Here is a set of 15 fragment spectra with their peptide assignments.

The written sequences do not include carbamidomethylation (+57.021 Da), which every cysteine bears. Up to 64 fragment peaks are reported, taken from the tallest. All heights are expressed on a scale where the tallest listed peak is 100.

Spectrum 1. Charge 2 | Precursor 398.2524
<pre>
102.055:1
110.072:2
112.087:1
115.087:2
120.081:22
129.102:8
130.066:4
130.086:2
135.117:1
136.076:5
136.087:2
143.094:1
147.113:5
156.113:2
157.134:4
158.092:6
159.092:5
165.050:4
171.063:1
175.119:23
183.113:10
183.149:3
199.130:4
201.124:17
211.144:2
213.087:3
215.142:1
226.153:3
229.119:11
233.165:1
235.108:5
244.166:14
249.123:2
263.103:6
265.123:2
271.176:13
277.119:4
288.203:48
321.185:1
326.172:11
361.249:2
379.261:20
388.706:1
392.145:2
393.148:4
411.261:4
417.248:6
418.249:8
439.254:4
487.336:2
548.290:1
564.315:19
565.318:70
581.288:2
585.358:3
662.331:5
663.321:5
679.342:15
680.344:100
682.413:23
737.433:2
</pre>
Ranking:
1. IPDLIPK (90%)
Chemical formula: C38H66N8O10
Neutral mass: 794.490 Da
Ions assigned: 129.10 y1-18 | 130.09 y1-17 | 147.11 y1 | 183.15 a2 | 211.14 b2 | 226.15 y2-18 | 244.17 y2 | 326.17 b3 | 411.26 a4 | 439.25 b4 | 585.36 y5 | 682.41 y6

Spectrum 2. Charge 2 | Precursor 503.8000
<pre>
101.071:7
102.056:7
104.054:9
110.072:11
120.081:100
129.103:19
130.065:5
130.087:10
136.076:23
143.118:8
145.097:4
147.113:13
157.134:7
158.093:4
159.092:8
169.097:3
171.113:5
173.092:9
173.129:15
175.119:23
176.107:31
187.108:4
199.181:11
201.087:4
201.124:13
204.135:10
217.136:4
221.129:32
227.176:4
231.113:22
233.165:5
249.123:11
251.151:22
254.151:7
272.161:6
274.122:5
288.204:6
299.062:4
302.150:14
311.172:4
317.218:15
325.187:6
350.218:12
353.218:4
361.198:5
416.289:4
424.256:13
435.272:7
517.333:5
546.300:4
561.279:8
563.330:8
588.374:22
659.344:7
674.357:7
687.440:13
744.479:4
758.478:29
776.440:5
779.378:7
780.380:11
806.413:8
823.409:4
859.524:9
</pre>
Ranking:
1. FTAVATVLGK (99%)
Chemical formula: C47H79N11O13
Neutral mass: 1005.585 Da
Ions assigned: 120.08 immonium F | 129.10 y1-18 | 130.09 y1-17 | 143.12 int AV-28 | 145.10 int TA-28 | 147.11 y1 | 171.11 int AV | 173.09 int TA | 173.13 int TV-28 | 187.11 y2-17 | 201.12 int TV | 204.14 y2 | 221.13 a2 | 231.11 b2-18 | 249.12 b2 | 254.15 int TAV-18 | 272.16 int TAV | 302.15 b3-18 | 317.22 y3 | 416.29 y4 | 517.33 y5 | 588.37 y6 | 687.44 y7 | 758.48 y8 | 859.52 y9

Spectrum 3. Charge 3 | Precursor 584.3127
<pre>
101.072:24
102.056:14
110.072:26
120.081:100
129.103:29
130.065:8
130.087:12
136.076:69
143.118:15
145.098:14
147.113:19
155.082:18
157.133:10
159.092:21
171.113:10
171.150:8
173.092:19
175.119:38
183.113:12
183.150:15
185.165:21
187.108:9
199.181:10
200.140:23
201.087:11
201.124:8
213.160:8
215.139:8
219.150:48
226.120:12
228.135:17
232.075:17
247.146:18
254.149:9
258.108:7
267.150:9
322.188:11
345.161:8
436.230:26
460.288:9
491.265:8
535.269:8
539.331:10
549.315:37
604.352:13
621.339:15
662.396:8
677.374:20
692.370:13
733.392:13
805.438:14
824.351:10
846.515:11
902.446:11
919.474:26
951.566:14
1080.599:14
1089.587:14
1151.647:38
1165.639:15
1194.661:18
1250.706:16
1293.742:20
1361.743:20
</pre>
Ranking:
1. ATAEQVAEYTVKTLAR (90%)
Chemical formula: C76H127N21O26
Neutral mass: 1749.916 Da
Ions assigned: 101.07 immonium Q | 102.06 immonium E | 136.08 immonium Y | 145.10 a2 | 155.08 b2-18 | 173.09 b2 | 175.12 y1 | 226.12 b3-18 | 460.29 y4 | 951.57 y8 | 1080.60 y9 | 1151.65 y10 | 1250.71 y11 | 1361.74 y12-17
Probable co-eluting peptide: FVTSVQGLNQQLNFR (3+, m/z 584.31): 247.15 b2 | 322.19 y2 | 436.23 y3 | 549.32 y4 | 677.37 y5 | 805.44 y6 | 919.47 y7 | 1089.59 y9

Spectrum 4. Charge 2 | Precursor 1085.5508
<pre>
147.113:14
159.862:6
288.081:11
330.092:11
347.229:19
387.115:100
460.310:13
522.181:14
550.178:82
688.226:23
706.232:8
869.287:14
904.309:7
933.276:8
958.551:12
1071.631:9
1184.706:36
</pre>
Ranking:
1. (+42.01)-GDDGYSSYVLLQEQILTVK (99%)
Chemical formula: C97H152N22O34
Neutral mass: 2169.087 Da
Ions assigned: 147.11 y1 | 288.08 int DDG | 330.09 b3 | 347.23 y3 | 387.12 b4 | 460.31 y4 | 522.18 a5 | 550.18 b5 | 706.23 b7-18 | 869.29 b8-18 | 958.55 y8 | 1071.63 y9 | 1184.71 y10

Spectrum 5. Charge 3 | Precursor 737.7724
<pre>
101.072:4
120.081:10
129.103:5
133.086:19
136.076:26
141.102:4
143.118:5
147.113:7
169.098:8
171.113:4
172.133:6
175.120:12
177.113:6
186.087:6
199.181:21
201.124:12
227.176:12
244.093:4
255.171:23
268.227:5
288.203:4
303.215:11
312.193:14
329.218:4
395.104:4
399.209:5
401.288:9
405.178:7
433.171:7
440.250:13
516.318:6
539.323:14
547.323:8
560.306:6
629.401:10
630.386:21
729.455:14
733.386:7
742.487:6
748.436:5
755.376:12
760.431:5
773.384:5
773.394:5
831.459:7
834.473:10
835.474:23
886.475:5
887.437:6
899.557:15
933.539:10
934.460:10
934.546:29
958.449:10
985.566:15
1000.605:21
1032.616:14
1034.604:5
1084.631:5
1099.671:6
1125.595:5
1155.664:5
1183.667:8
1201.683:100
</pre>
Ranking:
1. IIPAMVTTTALVTGLVGIEALK (90%)
Chemical formula: C101H179N23O29S
Neutral mass: 2210.295 Da
Ions assigned: 129.10 y1-18 | 147.11 y1 | 199.18 a2 | 227.18 b2 | 630.39 y6 | 729.46 y7 | 899.56 y9 | 1000.61 y10 | 1099.67 y11

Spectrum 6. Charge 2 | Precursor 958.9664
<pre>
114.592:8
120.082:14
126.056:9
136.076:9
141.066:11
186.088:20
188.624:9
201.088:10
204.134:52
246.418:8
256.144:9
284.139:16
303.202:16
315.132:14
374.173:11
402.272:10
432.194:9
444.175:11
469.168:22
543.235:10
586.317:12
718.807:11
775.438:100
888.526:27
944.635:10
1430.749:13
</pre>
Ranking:
1. GGAEGDPWCVLPFEVVGK (90%)
Chemical formula: C87H129N21O26S
Neutral mass: 1915.918 Da
Ions assigned: 120.08 immonium F | 186.09 b3 | 201.09 int AE | 204.13 y2 | 256.14 int PW-28 | 284.14 int PW | 303.20 y3 | 315.13 b4 | 374.17 int PFE | 402.27 y4 | 444.18 int PWC | 469.17 b6-18 | 775.44 y7 | 888.53 y8 | 1430.75 y12

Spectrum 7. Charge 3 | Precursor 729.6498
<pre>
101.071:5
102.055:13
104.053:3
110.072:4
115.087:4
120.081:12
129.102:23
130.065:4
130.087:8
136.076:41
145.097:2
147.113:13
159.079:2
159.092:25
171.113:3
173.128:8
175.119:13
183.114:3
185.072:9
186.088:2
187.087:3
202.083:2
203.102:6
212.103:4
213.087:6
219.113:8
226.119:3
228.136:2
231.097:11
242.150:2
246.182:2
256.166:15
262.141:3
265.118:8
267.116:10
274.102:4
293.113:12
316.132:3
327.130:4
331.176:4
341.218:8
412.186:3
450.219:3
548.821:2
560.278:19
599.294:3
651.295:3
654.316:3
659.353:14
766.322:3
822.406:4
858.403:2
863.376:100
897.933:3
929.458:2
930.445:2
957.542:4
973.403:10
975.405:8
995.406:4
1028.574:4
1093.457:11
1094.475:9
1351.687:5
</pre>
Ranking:
1. AAWEYTSDAVTEPDNSSTDK (90%)
Chemical formula: C92H135N23O39
Neutral mass: 2185.928 Da
Ions assigned: 102.06 immonium E | 115.09 a2 | 129.10 y1-18 | 130.09 y1-17 | 136.08 immonium Y | 147.11 y1 | 159.09 immonium W | 171.11 int AV | 202.08 int NS | 203.10 int TE-28 | 213.09 int PD | 231.10 int TE | 262.14 y2 | 265.12 int YT | 274.10 int SDA | 293.11 int EY | 316.13 int WE | 327.13 int PDN | 450.22 y4 | 651.30 y6 | 766.32 y7 | 863.38 y8 | 995.41 b9 | 1093.46 y10 | 1094.48 b10

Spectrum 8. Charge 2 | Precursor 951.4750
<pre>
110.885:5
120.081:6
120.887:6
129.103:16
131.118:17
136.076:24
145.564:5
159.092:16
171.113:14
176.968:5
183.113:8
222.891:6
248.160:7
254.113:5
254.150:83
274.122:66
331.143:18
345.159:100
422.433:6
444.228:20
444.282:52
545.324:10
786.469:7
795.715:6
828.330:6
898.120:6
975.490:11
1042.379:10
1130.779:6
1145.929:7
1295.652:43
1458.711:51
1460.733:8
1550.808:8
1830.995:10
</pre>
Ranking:
1. LCAVYGGTYMLQTPVTK (99%)
Chemical formula: C85H136N20O25S2
Neutral mass: 1900.935 Da
Ions assigned: 129.10 y1-18 | 136.08 immonium Y | 171.11 int AV | 248.16 y2 | 274.12 b2 | 331.14 int CAV | 345.16 b3 | 444.23 b4 | 444.28 y4 | 545.32 y5 | 786.47 y7 | 1295.65 y12 | 1458.71 y13

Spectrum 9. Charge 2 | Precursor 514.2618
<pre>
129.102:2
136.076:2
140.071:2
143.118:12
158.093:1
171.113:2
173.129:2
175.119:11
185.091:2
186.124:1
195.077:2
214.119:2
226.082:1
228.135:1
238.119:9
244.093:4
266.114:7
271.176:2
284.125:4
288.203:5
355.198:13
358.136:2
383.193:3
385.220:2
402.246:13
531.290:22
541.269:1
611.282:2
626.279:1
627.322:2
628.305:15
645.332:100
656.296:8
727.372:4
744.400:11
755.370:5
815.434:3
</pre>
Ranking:
1. (-17.03)-QTAVNENIR (99%)
Chemical formula: C42H70N14O16
Neutral mass: 1026.509 Da
Ions assigned: 143.12 int AV-28 | 158.09 y1-17 | 171.11 int AV | 175.12 y1 | 185.09 a2 | 186.12 int VN-28 | 195.08 b2-18 | 214.12 int VN | 226.08 int NE-18 | 228.14 int NI | 244.09 int NE | 266.11 b3-18 | 271.18 y2-17 | 284.13 b3 | 288.20 y2 | 355.20 a4 | 358.14 int NEN | 383.19 b4 | 385.22 y3-17 | 402.25 y3 | 531.29 y4 | 626.28 b6 | 627.32 y5-18 | 628.31 y5-17 | 645.33 y5 | 727.37 y6-17 | 744.40 y6 | 815.43 y7

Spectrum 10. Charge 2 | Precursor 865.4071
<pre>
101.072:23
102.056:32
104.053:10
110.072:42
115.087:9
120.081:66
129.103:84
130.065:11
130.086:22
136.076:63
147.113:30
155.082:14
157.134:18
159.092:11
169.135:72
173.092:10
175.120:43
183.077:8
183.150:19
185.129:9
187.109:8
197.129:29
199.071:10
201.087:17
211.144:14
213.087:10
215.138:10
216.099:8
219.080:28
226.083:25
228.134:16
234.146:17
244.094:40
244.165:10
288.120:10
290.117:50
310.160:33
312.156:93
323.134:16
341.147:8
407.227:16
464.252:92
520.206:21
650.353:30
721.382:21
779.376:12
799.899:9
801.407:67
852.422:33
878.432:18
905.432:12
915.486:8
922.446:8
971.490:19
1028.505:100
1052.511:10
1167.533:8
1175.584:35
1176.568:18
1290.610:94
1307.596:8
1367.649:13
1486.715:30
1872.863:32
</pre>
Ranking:
1. ENPVDFGSYASVGPYK (99%)
Chemical formula: C79H112N18O26
Neutral mass: 1728.800 Da
Ions assigned: 102.06 a1 | 120.08 immonium F | 129.10 y1-18 | 130.09 y1-17 | 136.08 immonium Y | 147.11 y1 | 155.08 int GP | 169.14 int PV-28 | 187.11 int SV | 197.13 int PV | 216.10 a2 | 226.08 b2-18 | 244.09 b2 | 312.16 int PVD | 323.13 b3-18 | 341.15 b3 | 407.23 y3 | 464.25 y4 | 650.35 y6 | 721.38 y7 | 971.49 y9 | 1028.51 y10 | 1175.58 y11 | 1290.61 y12 | 1486.72 y14

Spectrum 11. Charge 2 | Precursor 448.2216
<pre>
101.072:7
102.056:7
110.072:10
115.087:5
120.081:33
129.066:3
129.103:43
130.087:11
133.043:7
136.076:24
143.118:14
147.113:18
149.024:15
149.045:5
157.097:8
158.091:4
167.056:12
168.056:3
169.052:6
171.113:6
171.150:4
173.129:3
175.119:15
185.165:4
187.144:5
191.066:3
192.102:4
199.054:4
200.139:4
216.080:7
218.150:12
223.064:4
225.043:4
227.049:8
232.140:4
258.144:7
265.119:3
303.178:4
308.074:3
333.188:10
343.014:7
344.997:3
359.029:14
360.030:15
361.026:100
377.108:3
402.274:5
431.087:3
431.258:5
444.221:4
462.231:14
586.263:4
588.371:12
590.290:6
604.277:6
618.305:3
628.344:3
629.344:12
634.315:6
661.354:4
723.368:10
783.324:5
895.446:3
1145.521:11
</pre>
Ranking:
1. CM(+15.99)SVAIAK (90%)
Chemical formula: C36H66N10O12S2
Neutral mass: 894.429 Da
Ions assigned: 129.10 y1-18 | 130.09 y1-17 | 133.04 a1 | 147.11 y1 | 200.14 y2-18 | 218.15 y2 | 308.07 b2 | 402.27 y4 | 588.37 y6

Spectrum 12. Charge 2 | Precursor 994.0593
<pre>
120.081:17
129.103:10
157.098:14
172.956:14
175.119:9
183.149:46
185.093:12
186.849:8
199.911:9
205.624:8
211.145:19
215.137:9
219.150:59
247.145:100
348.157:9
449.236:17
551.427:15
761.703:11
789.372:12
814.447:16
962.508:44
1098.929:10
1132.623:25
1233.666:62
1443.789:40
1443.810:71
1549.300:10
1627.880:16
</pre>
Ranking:
1. VFLPSPITGIATLLDSASGK (90%)
Chemical formula: C91H151N21O28
Neutral mass: 1986.104 Da
Ions assigned: 120.08 immonium F | 129.10 y1-18 | 157.10 int PS-28 | 183.15 int LP-28 | 185.09 int PS | 211.15 int LP | 215.14 int IT | 219.15 a2 | 247.15 b2 | 449.24 y5 | 814.45 y17(2+) | 962.51 y10 | 1132.62 y12 | 1233.67 y13 | 1443.81 y15 | 1627.88 y17

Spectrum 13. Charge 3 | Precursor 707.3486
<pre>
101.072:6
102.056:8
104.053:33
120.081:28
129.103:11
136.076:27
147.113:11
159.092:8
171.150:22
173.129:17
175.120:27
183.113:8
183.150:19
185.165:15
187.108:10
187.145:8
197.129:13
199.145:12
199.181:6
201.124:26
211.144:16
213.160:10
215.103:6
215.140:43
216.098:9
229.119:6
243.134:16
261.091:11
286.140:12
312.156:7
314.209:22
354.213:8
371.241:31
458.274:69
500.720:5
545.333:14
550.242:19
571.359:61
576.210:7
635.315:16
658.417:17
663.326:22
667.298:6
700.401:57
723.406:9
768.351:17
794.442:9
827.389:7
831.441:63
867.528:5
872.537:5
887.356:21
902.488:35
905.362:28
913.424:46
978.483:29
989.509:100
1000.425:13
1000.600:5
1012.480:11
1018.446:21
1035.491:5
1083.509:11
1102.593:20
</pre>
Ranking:
1. MNDSQLDTLISAMELSPVR (99%)
Chemical formula: C88H150N24O32S2
Neutral mass: 2119.024 Da
Ions assigned: 101.07 immonium Q | 102.06 immonium E | 104.05 immonium M | 173.13 int IS-28 | 175.12 y1 | 183.11 int IS-18 | 187.15 int TL-28 | 197.13 int PV | 201.12 int IS | 215.14 int TL | 216.10 int SQ | 229.12 int LD | 243.13 int EL | 261.09 int ME | 314.21 int LIS | 354.21 y3-17 | 371.24 y3 | 458.27 y4 | 571.36 y5 | 576.21 b5 | 700.40 y6 | 831.44 y7 | 887.36 b8-18 | 902.49 y8 | 905.36 b8 | 989.51 y9 | 1018.45 b9 | 1102.59 y10

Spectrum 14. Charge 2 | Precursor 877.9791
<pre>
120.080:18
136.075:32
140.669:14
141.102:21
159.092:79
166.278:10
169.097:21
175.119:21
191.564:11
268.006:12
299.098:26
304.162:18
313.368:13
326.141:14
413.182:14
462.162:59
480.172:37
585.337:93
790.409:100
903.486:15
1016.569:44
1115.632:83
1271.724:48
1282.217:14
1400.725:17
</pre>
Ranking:
1. APWEGVVLIPFIEER (99%)
Chemical formula: C84H127N19O22
Neutral mass: 1753.944 Da
Ions assigned: 120.08 immonium F | 141.10 a2 | 159.09 immonium W | 169.10 b2 | 175.12 y1 | 304.16 y2 | 413.18 int PWE | 790.41 y6 | 903.49 y7 | 1016.57 y8 | 1115.63 y9 | 1271.72 y11

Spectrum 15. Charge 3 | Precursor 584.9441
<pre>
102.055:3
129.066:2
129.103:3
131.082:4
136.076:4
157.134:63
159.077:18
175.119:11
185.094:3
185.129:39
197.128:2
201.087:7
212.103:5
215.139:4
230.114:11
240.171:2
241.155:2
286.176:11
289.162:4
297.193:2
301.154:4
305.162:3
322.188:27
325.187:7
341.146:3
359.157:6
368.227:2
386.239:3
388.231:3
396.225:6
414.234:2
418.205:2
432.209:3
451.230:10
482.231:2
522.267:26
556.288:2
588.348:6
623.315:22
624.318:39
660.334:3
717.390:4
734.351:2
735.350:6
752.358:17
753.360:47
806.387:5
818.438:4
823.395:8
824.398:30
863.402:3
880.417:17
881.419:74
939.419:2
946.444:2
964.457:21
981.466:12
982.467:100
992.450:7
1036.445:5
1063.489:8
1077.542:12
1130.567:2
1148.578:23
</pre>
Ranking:
1. YHAALYASSEEIENR (90%)
Chemical formula: C76H113N21O27
Neutral mass: 1751.810 Da
Ions assigned: 102.06 immonium E | 136.08 immonium Y | 175.12 y1 | 289.16 y2 | 418.21 y3 | 556.29 b5 | 660.33 y5 | 946.44 b9-18 | 964.46 b9

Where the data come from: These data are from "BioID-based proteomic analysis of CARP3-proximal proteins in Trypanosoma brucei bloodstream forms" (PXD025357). The specimen is from Trypanosoma brucei. Digestion enzyme: trypsin. Measured on Q Exactive. The peak lists were processed by MaxQuant, which moves fragments of known charge to their 1+ m/z.